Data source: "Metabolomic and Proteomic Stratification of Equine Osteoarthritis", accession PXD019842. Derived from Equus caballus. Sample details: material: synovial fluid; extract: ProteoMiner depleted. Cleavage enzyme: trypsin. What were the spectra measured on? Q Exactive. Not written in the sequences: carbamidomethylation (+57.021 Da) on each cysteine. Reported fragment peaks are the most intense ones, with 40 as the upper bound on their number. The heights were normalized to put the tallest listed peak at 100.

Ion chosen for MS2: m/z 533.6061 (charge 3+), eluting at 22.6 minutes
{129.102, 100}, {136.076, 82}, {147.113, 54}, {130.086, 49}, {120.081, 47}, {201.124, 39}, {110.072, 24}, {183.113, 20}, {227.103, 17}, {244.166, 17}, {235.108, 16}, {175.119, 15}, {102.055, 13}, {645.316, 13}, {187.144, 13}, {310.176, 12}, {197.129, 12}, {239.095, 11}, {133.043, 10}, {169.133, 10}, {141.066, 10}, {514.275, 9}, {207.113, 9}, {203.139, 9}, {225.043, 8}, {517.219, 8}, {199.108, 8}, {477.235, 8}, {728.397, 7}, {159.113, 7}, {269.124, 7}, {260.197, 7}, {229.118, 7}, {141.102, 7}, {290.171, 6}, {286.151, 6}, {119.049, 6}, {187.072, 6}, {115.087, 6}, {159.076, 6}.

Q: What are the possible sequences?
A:
1. ERACKPEIAYAYK, probability 99%

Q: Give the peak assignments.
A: 102.055 = a1; 129.102 = y1-H2O; 130.086 = y1-NH3; 133.043 = imm(C(cam)); 136.076 = imm(Y); 147.113 = y1; 269.124 = b2-NH3; 286.151 = b2; 310.176 = y2; 477.235 = EIAY internal; 517.219 = b4; 645.316 = b5; 728.397 = y6

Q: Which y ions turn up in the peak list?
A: y1, y2 and y6.

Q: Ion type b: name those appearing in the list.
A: b2, b4 and b5.